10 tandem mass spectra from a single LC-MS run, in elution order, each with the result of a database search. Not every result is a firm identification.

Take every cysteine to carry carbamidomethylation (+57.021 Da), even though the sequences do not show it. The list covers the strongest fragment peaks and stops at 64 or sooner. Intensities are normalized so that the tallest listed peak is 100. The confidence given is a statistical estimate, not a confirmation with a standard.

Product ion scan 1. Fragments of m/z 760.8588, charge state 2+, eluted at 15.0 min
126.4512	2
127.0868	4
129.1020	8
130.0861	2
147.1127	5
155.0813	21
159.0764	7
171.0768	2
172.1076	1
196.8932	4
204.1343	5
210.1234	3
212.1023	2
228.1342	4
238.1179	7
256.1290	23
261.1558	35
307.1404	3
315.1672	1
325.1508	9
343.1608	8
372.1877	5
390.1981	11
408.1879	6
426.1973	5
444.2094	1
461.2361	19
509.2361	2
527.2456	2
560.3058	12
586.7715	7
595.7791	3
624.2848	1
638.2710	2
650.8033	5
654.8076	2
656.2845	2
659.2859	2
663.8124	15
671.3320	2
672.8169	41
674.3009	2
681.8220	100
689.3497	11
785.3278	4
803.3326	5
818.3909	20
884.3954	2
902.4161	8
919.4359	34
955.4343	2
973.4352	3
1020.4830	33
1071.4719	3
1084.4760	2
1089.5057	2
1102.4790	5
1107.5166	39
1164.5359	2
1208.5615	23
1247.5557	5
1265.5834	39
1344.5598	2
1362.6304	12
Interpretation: SAPGTSTTEEVAEGGK
How sure: near certain
Peak annotations:
y1: 147.1127
y2: 204.1343
y3: 261.1558
y4: 390.1981
y5: 461.2361
y6: 560.3058
y7: 689.3497
y8: 818.3909
y9: 919.4359
y10: 1020.4830
y11: 1107.5166
y12: 1208.5615
y13: 1265.5834
y14: 1362.6304
y14++: 681.8220
b2: 159.0764
b3: 256.1290
y1-H2O: 129.1020
y1-NH3: 130.0861
y4-H2O: 372.1877
y5-NH3: 444.2094
y7-H2O: 671.3320
y9-NH3: 902.4161
y11-H2O: 1089.5057
y12-H2O++: 595.7791
y13-H2O++: 624.2848
y14-H2O++: 672.8169
b3-H2O: 238.1179
a3: 228.1342
int PG-CO: 127.0868
int PG: 155.0813
int PGTS: 343.1608

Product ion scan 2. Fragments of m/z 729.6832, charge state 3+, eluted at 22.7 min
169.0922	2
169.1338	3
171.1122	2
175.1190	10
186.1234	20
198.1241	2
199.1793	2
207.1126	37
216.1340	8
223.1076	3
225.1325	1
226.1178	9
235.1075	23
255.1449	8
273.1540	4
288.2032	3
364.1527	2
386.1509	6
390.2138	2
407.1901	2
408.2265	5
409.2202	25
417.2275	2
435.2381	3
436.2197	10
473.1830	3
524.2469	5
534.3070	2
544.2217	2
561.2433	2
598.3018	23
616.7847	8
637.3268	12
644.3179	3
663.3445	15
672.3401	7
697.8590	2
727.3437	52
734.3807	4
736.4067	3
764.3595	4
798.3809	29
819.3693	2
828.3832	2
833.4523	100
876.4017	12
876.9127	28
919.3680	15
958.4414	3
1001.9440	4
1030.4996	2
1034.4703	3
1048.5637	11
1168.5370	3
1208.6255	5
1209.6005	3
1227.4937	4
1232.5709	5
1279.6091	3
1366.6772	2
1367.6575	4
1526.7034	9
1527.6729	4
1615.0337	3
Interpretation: GKSYPQCSACSKPVLDAYR
How sure: near certain
Peak annotations:
y1: 175.1190
y3: 409.2202
y4: 524.2469
y5: 637.3268
y6: 736.4067
y7: 833.4523
y7++: 417.2275
y9: 1048.5637
y10: 1208.6255
y12: 1366.6772
y13: 1526.7034
y15++: 876.4017
b2: 186.1234
b3: 273.1540
b4: 436.2197
y7-H2O++: 408.2265
y14-NH3++: 819.3693
b3-H2O: 255.1449
int PQ-CO: 198.1241
int AY-CO: 207.1126
int KS: 216.1340
int PQ: 226.1178
int AY: 235.1075
int PQC: 386.1509
int PQCS: 473.1830
int PQCSA: 544.2217

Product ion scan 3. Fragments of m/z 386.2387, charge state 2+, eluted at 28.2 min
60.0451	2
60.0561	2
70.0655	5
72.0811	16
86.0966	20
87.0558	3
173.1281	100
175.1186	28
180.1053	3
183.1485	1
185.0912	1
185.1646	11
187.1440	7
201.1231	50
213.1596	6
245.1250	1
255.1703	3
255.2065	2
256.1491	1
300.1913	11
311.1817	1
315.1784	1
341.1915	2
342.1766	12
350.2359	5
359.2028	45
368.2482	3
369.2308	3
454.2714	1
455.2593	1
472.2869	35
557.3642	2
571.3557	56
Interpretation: SLVLPSR
How sure: near certain
Peak annotations:
y1: 175.1186
y3: 359.2028
y4: 472.2869
y5: 571.3557
b2: 201.1231
b3: 300.1913
y2-NH3: 245.1250
y3-H2O: 341.1915
y3-NH3: 342.1766
y4-H2O: 454.2714
y4-NH3: 455.2593
a1: 60.0451
a2: 173.1281
int PS: 185.0912
int LV-CO: 185.1646
int LV: 213.1596
immonium P: 70.0655
immonium V: 72.0811
immonium L/I: 86.0966

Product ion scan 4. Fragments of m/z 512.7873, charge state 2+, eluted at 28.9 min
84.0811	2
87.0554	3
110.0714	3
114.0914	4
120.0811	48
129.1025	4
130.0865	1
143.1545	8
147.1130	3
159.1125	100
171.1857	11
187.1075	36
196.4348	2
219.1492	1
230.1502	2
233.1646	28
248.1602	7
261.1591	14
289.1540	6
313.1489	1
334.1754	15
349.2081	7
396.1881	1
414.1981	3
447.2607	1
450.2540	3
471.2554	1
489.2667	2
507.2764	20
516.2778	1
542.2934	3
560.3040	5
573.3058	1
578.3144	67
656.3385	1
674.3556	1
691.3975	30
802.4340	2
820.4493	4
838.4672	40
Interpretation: SVFLAGTTTK
How sure: near certain
Peak annotations:
y1: 147.1130
y2: 248.1602
y3: 349.2081
y4: 450.2540
y5: 507.2764
y6: 578.3144
y7: 691.3975
y8: 838.4672
b2: 187.1075
b3: 334.1754
b4: 447.2607
y1-H2O: 129.1025
y1-NH3: 130.0865
y2-H2O: 230.1502
y5-H2O: 489.2667
y6-H2O: 560.3040
y8-H2O: 820.4493
a2: 159.1125
int FL-CO: 233.1646
int FL: 261.1591
immonium K-NH3: 84.0811
immonium F: 120.0811

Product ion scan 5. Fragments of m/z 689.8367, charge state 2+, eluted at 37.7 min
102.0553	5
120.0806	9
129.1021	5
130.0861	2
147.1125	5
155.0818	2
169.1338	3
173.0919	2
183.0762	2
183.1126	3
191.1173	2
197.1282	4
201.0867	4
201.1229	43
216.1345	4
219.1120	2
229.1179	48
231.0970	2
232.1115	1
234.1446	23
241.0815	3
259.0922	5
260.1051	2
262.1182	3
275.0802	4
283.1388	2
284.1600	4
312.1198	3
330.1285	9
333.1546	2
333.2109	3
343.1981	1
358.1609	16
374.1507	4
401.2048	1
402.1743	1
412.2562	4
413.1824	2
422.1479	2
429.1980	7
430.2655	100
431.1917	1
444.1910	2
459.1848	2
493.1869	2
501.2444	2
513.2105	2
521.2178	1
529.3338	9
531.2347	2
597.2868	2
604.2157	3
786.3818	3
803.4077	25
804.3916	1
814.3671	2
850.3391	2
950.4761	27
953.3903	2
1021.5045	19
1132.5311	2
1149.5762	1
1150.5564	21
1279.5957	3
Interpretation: VEEAFNCVPVSK
How sure: near certain
Peak annotations:
y1: 147.1125
y2: 234.1446
y3: 333.2109
y4: 430.2655
y5: 529.3338
y7: 803.4077
y8: 950.4761
y9: 1021.5045
y10: 1150.5564
y11: 1279.5957
b2: 229.1179
b3: 358.1609
b4: 429.1980
b7: 850.3391
y1-H2O: 129.1021
y1-NH3: 130.0861
y2-H2O: 216.1345
y4-H2O: 412.2562
y7-NH3: 786.3818
a2: 201.1229
a4: 401.2048
int VP-CO: 169.1338
int EA-CO: 173.0919
int EA-H2O: 183.0762
int AF-CO: 191.1173
int VP: 197.1282
int EA: 201.0867
int AF: 219.1120
int EE-CO: 231.0970
int CV-CO: 232.1115
int EE-H2O: 241.0815
int EE: 259.0922
int CV: 260.1051
int FN: 262.1182
int NC: 275.0802
int PVS: 284.1600
int EEA-H2O: 312.1198
int EEA: 330.1285
int AFN: 333.1546
int NCV: 374.1507
int FNC: 422.1479
int AFNC: 493.1869
int FNCV: 521.2178
immonium E: 102.0553
immonium F: 120.0806

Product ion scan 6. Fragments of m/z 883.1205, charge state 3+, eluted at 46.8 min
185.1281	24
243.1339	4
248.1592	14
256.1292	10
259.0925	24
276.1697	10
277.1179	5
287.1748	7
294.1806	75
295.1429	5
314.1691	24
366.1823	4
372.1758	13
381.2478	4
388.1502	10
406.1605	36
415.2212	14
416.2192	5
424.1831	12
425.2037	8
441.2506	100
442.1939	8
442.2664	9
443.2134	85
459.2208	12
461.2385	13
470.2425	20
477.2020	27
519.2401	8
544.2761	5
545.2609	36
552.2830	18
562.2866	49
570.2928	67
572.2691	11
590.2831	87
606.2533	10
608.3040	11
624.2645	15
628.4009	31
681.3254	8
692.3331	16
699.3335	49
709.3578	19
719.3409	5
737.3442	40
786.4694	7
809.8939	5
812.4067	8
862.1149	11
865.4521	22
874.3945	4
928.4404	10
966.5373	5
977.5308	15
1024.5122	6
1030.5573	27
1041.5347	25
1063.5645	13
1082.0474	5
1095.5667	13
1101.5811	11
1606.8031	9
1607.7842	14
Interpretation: IGSSNPPM[Oxidation]KIPGTSYAM[Oxidation]PGTPIAVTK
How sure: very likely
Peak annotations:
y2: 248.1592
y6: 628.4009
y8: 786.4694
y9++: 442.2664
y10: 1030.5573
y11: 1101.5811
y16: 1606.8031
b5: 459.2208
b9: 928.4404
b10: 1041.5347
b5-NH3: 442.1939
b10-CH4SO: 977.5308
b10-NH3: 1024.5122
b17-NH3++: 874.3945

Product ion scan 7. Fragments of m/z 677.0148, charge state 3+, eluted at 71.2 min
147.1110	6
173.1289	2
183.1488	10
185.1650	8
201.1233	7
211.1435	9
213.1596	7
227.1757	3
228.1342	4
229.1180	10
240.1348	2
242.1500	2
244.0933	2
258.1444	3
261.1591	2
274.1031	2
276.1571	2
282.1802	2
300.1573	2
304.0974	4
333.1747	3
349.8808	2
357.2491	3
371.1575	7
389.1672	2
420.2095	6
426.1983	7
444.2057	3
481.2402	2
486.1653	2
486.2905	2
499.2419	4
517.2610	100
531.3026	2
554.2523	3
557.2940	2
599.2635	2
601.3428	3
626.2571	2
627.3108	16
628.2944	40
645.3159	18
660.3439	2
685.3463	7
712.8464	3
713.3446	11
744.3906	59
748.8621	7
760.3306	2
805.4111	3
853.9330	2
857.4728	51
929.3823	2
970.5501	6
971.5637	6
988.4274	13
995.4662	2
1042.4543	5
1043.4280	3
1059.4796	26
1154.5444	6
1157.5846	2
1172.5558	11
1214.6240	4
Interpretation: IDAGSLQMGDALLVQPSGEK
How sure: near certain
Peak annotations:
y1: 147.1110
y2: 276.1571
y3: 333.1747
y4: 420.2095
y5: 517.2610
y6: 645.3159
y7: 744.3906
y8: 857.4728
y9: 970.5501
b2: 229.1180
b3: 300.1573
b5: 444.2057
b6: 557.2940
b7: 685.3463
b10: 988.4274
b11: 1059.4796
b12: 1172.5558
y2-H2O: 258.1444
y5-H2O: 499.2419
y6-H2O: 627.3108
y6-NH3: 628.2944
b5-H2O: 426.1983
b11-NH3: 1042.4543
b12-H2O: 1154.5444
a2: 201.1233
int LV-CO: 185.1650
int LV: 213.1596
int LL: 227.1757
int VQ: 228.1342
int LQ: 242.1500
int DAG: 244.0933
int SGE: 274.1031
int MGD: 304.0974
int PSGE: 371.1575

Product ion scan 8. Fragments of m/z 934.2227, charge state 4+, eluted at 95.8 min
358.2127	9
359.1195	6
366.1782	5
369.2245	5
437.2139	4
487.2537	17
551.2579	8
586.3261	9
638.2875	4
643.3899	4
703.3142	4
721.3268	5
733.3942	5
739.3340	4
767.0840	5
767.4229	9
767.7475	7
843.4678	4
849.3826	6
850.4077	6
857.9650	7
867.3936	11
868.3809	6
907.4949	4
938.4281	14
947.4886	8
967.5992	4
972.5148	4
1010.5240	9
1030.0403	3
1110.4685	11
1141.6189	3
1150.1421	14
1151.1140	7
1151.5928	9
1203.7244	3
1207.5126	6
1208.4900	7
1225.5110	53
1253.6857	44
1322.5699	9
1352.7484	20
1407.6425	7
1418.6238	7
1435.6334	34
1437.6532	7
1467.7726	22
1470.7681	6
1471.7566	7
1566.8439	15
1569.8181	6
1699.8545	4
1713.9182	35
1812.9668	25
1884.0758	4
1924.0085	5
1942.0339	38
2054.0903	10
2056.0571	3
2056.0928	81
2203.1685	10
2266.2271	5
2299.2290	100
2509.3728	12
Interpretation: DLHANSTQAGDDPLPFIEVFVDVPLAEAEKRDPK
How sure: near certain
Peak annotations:
y5: 643.3899
y7: 843.4678
y8: 972.5148
y11: 1253.6857
y12: 1352.7484
y13: 1467.7726
y14: 1566.8439
y15: 1713.9182
y16: 1812.9668
y17: 1942.0339
y20: 2299.2290
y20+++: 767.0840
y22: 2509.3728
b3: 366.1782
b4: 437.2139
b5: 551.2579
b6: 638.2875
b7: 739.3340
b8: 867.3936
b9: 938.4281
b11: 1110.4685
b12: 1225.5110
b13: 1322.5699
b14: 1435.6334
y17-H2O: 1924.0085
y20-NH3++: 1141.6189
b7-H2O: 721.3268
b8-H2O: 849.3826
b12-H2O: 1207.5126
b12-NH3: 1208.4900
b14-NH3: 1418.6238
a14: 1407.6425
int LPF: 358.2127
int AGDD: 359.1195
int PFIE: 487.2537
int PFIEV: 586.3261
int PFIEVF: 733.3942
y20+++ M+1: 767.4229
Looks chimeric with: GYTTMVVNGFNRPSVLDGPAADGVIHVVSSVLIPPR, charge 4, m/z 934.50; its peaks: y3 369.2245, y9 967.5992, y11 1203.7244, y19 1884.0758

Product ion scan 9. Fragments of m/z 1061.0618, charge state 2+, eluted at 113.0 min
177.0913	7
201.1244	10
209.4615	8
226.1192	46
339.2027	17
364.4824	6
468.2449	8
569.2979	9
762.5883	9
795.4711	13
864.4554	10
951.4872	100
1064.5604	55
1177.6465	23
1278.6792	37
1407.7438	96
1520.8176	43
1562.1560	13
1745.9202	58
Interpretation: DLFPQIETLISTTNPYIR
How sure: very likely
Peak annotations:
y7: 864.4554
y8: 951.4872
y9: 1064.5604
y10: 1177.6465
y11: 1278.6792
y12: 1407.7438
y13: 1520.8176
y15: 1745.9202
a2: 201.1244

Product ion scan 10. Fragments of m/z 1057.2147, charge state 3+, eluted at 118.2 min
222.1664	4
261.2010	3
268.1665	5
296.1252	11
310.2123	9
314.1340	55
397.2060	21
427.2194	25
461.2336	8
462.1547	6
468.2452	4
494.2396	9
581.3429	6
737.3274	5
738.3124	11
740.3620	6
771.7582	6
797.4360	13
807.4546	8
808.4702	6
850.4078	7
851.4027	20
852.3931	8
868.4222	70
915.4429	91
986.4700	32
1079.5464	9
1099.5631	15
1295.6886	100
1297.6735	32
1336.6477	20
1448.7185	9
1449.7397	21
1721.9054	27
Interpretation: QPVWEDLPLGEAIPTDLPVLAPELDGAADK
How sure: toss-up
Peak annotations:
y5: 461.2336
y9: 915.4429
y10: 986.4700
y11: 1099.5631
y13: 1295.6886
y17: 1721.9054
b7: 868.4222
b13: 1448.7185
b4-NH3: 494.2396
b6-H2O: 737.3274
b6-NH3: 738.3124
b7-H2O: 850.4078
b7-NH3: 851.4027
int PLG: 268.1665
int PTD-H2O: 296.1252
int LPV: 310.2123
int PTD: 314.1340
int PLGE: 397.2060
int IPTD: 427.2194
int PLGEA: 468.2452
int PVWEDL: 740.3620

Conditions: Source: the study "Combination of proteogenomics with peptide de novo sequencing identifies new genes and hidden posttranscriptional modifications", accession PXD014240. The sample was sourced from Sordaria macrospora. Conditions of this sample: strain: R19027 (wild type); genotype: wild type; genome: PRJNA391581; material: mycelium; time: 7 days; medium: BMM liquid medium; method: trypsin digestion, pH 8. The peptides come from proteins digested with trypsin.